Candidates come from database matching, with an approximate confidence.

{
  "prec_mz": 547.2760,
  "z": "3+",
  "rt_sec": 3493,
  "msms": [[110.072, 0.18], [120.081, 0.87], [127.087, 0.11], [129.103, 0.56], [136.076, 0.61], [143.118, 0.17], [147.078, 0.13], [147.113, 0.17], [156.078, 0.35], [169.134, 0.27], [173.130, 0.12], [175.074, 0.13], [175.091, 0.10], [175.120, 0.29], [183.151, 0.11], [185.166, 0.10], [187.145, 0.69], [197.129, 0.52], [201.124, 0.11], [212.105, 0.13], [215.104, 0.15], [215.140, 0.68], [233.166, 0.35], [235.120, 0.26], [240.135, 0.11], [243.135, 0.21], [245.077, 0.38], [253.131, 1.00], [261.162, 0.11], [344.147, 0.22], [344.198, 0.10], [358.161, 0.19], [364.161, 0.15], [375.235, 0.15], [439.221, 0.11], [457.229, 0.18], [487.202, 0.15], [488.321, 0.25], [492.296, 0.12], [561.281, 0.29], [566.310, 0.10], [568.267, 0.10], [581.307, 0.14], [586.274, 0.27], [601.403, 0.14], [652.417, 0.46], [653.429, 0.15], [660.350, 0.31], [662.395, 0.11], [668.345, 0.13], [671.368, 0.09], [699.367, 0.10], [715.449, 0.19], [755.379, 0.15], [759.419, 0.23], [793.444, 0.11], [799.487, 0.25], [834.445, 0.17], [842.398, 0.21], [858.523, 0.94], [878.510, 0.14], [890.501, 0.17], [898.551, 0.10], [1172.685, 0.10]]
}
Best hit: ELVDEIVSSSSIQPH (99%)
PTMs: none
Elemental formula: C70H114N18O27
Mass error: -2.4 ppm
Intensity explained: 30%
Backbone bonds with an ion: 10 of 14
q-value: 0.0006
Residues the ladder does not order: E1-L2, V3-D4, S11-Q13
Peak assignments:
156.078: y1
253.131: y2
581.307: y5
668.345: y6
755.379: y7
842.398: y8
243.135: b2
457.229: b4
586.274: b5
699.367: b6
235.120: y2-H2O
364.161: y3-NH3
439.221: b4-H2O
568.267: b5-H2O
215.140: a2
671.368: a6
344.147: int VDE
358.161: int DEI
110.072: immonium H

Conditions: The peptides result from digestion with trypsin. Fragmentation by HCD.